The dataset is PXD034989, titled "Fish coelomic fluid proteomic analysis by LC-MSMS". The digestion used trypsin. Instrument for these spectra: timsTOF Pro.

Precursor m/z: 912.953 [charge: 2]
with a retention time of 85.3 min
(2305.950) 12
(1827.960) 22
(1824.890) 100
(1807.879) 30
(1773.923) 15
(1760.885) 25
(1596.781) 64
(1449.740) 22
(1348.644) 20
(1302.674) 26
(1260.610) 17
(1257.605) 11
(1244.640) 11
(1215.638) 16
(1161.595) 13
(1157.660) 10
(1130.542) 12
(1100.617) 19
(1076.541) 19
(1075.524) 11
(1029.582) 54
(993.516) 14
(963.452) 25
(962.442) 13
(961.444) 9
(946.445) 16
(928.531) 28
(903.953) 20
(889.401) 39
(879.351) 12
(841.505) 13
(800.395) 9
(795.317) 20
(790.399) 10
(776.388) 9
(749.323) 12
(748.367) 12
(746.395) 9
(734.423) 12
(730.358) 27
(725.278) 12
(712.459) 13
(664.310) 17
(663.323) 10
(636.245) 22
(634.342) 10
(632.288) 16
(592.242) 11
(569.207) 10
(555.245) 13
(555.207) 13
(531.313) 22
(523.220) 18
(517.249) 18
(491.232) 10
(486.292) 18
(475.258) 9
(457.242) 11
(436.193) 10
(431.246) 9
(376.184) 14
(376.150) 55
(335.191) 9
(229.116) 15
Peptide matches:
  DLM[Oxidation]FSDSATELIELPK - 98%
Modified residues: oxidation on M3; Calculated monoisotopic mass: 1823.8863 Da; Backbone bonds with an ion: 8 of 15; Precursor neutral mass: 1823.891 Da; Order taken from the database: D1-L2, S7-T9, E13-K16
Assignments: 486.29 = y4, 712.46 = y6, 841.51 = y7, 1100.62 = y10, 1215.64 = y11, 1302.67 = y12, 1449.74 = y13, 1596.78 = y14, 229.12 = b2, 376.15 = b3, 523.22 = b4, 725.28 = b6, 592.24 = b5-H2O, 903.95 = prec-H2O++, 1824.89 = prec
Looks chimeric with: EVFVSWLADDEPVTSK, charge 2, m/z 911.45; its peaks: 335.19 = y3, 376.18 = b3, 531.31 = y5, 748.37 = b6, 961.44 = y9, 1260.61 = y11